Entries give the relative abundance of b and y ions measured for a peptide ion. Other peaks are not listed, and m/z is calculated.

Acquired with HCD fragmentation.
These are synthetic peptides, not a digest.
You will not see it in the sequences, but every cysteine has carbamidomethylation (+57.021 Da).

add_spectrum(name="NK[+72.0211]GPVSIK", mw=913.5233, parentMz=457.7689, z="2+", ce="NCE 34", ms2=[(147.113,29.2,"y1"),(260.197,11.2,"y2"),(272.179,1.8,"y5²⁺"),(315.166,44.7,"b2"),(347.229,40.7,"y3"),(372.188,6.7,"b3"),(400.747,5.9,"y7²⁺"),(446.297,3.1,"y4"),(469.241,5.1,"b4"),(543.350,32.4,"y5"),(568.309,1.4,"b5"),(600.372,100.0,"y6"),(800.488,7.8,"y7")])

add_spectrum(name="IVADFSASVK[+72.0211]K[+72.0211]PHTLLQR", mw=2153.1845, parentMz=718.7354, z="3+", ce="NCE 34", ms2=[(175.119,11.2,"y1"),(213.160,33.3,"b2"),(284.197,4.6,"b3"),(303.178,4.7,"y2"),(384.230,3.3,"y6²⁺"),(399.224,5.1,"b4"),(416.262,6.1,"y3"),(432.756,2.5,"y7²⁺"),(529.346,5.5,"y4"),(532.814,4.2,"y8²⁺"),(546.292,1.7,"b5"),(630.393,8.9,"y5"),(632.872,7.8,"y9²⁺"),(633.324,0.9,"b6"),(682.406,5.4,"y10²⁺"),(725.922,11.8,"y11²⁺"),(761.441,7.9,"y12²⁺"),(767.452,5.8,"y6"),(804.957,10.5,"y13²⁺"),(864.505,100.0,"y7"),(869.972,0.9,"b15²⁺"),(878.491,3.8,"y14²⁺"),(936.005,3.8,"y15²⁺"),(971.523,7.5,"y16²⁺"),(1064.621,29.8,"y8"),(1264.737,29.3,"y9"),(1363.806,6.9,"y10"),(1450.838,9.3,"y11"),(1521.875,2.8,"y12"),(1608.907,2.3,"y13")])

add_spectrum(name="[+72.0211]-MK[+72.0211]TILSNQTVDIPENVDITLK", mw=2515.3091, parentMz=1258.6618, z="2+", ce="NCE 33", ms2=[(147.113,6.2,"y1"),(204.069,2.1,"b1"),(260.197,5.1,"y2"),(361.245,15.7,"y3"),(404.185,42.4,"b2"),(474.329,11.6,"y4"),(505.233,38.0,"b3"),(589.356,17.2,"y5"),(618.317,18.6,"b4"),(688.424,5.0,"y6"),(731.401,14.2,"b5"),(802.467,8.3,"y7"),(818.433,4.0,"b6"),(931.509,2.4,"y8"),(1028.562,100.0,"y9"),(1060.534,8.8,"b8"),(1078.543,0.7,"b18²⁺"),(1141.646,15.3,"y10"),(1161.582,1.7,"b9"),(1256.673,18.6,"y11"),(1355.742,8.8,"y12"),(1456.789,10.6,"y13"),(1584.848,1.7,"y14"),(1698.891,2.5,"y15"),(1785.923,5.6,"y16"),(1899.007,2.4,"y17")])

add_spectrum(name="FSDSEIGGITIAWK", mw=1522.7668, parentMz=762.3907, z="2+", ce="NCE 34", ms2=[(147.113,89.1,"y1"),(235.108,52.1,"b2"),(333.192,59.4,"y2"),(350.135,33.0,"b3"),(404.229,100.0,"y3"),(437.167,19.3,"b4"),(517.313,16.5,"y4"),(566.209,17.6,"b5"),(618.361,36.5,"y5"),(788.466,14.7,"y7"),(845.488,96.6,"y8"),(958.572,32.6,"y9"),(1007.468,17.4,"b10"),(1087.615,13.2,"y10")])

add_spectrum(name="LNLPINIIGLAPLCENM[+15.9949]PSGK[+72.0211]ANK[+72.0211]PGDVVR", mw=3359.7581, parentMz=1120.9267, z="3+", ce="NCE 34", ms2=[(175.119,17.1,"y1"),(228.134,21.9,"b2"),(274.187,7.3,"y2"),(341.218,11.2,"b3"),(373.256,16.7,"y3"),(438.271,25.7,"b4"),(488.283,2.6,"y4"),(545.304,3.9,"y5"),(551.355,11.2,"b5"),(642.357,100.0,"y6"),(665.398,7.5,"b6"),(734.891,7.5,"y13²⁺"),(778.482,11.5,"b7"),(842.473,13.6,"y7"),(891.566,3.5,"b8"),(948.588,5.4,"b9"),(956.516,19.5,"y8"),(1027.553,26.0,"y9"),(1061.672,3.0,"b10"),(1132.709,3.3,"b11"),(1227.669,5.2,"y10"),(1284.691,12.3,"y11"),(1371.723,4.9,"y12"),(1468.775,51.7,"y13"),(1615.811,1.9,"y14")])

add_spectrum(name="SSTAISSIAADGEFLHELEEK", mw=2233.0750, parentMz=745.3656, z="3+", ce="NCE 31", ms2=[(147.113,44.0,"y1"),(175.071,19.7,"b2"),(203.103,1.0,"y3²⁺"),(276.119,43.7,"b3"),(276.155,36.1,"y2"),(347.156,100.0,"b4"),(392.695,4.4,"y6²⁺"),(405.198,19.5,"y3"),(460.240,17.0,"b5"),(518.282,31.1,"y4"),(522.772,3.4,"y8²⁺"),(547.272,5.4,"b6"),(587.293,6.7,"y9²⁺"),(615.804,24.5,"y10²⁺"),(647.325,23.5,"y5"),(673.317,21.9,"y11²⁺"),(708.836,17.8,"y12²⁺"),(744.354,57.0,"y13²⁺"),(747.388,4.3,"b8"),(784.384,53.5,"y6"),(794.386,8.7,"b16²⁺"),(800.896,33.3,"y14²⁺"),(844.412,52.2,"y15²⁺"),(887.928,99.7,"y16²⁺"),(897.468,21.1,"y7"),(944.470,27.5,"y17²⁺"),(1030.513,6.7,"y19²⁺"),(1044.536,35.9,"y8"),(1173.579,2.3,"y9"),(1190.554,2.6,"b13"),(1230.600,64.6,"y10"),(1345.627,55.1,"y11"),(1416.664,41.0,"y12"),(1487.701,22.7,"y13"),(1687.817,1.2,"y15"),(1774.849,1.1,"y16")])

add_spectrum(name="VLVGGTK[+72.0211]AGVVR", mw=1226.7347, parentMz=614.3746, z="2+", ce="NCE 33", ms2=[(175.119,12.8,"y1"),(213.160,65.9,"b2"),(274.187,4.5,"y2"),(312.228,2.4,"b3"),(351.219,1.9,"y6²⁺"),(369.250,1.1,"b4"),(373.256,1.4,"y3"),(401.743,2.1,"y7²⁺"),(426.271,7.6,"b5"),(428.250,0.9,"b9²⁺"),(430.277,13.1,"y4"),(458.764,1.5,"y9²⁺"),(501.314,19.8,"y5"),(508.298,6.0,"y10²⁺"),(701.430,12.8,"y6"),(802.478,6.6,"y7"),(859.500,21.6,"y8"),(916.521,100.0,"y9"),(1015.589,63.2,"y10"),(1128.674,3.2,"y11")])

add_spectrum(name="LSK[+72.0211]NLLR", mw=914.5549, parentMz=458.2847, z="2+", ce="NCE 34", ms2=[(175.119,50.5,"y1"),(201.123,9.5,"b2"),(258.145,3.2,"b4²⁺"),(288.203,11.7,"y2"),(358.227,4.8,"y5²⁺"),(401.287,10.1,"y3"),(401.743,1.7,"y6²⁺"),(515.282,2.7,"b4"),(515.330,43.6,"y4"),(715.446,40.2,"y5"),(802.478,100.0,"y6")])

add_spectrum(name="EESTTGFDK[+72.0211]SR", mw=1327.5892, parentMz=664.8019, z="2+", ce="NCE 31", ms2=[(175.119,37.0,"y1"),(259.092,30.0,"b2"),(262.151,28.8,"y2"),(346.124,6.4,"b3"),(362.685,2.1,"y5²⁺"),(391.196,9.9,"y6²⁺"),(441.719,4.9,"y7²⁺"),(462.267,26.9,"y3"),(535.759,0.5,"y9²⁺"),(548.220,0.4,"b5"),(577.294,40.2,"y4"),(724.362,30.0,"y5"),(752.310,0.2,"b7"),(781.384,100.0,"y6"),(882.432,65.4,"y7"),(983.479,26.1,"y8"),(1070.511,56.6,"y9"),(1154.485,1.1,"b10"),(1199.554,0.5,"y10")])

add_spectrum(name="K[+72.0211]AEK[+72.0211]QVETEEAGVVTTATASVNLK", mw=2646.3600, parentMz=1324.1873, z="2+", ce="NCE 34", ms2=[(147.113,40.7,"y1"),(272.160,75.1,"b2"),(401.203,100.0,"b3"),(560.340,67.2,"y5"),(631.377,70.6,"y6"),(729.378,65.0,"b5"),(732.425,54.0,"y7"),(1005.557,57.2,"y10"),(1104.626,63.9,"y11"),(1260.716,58.2,"y13")])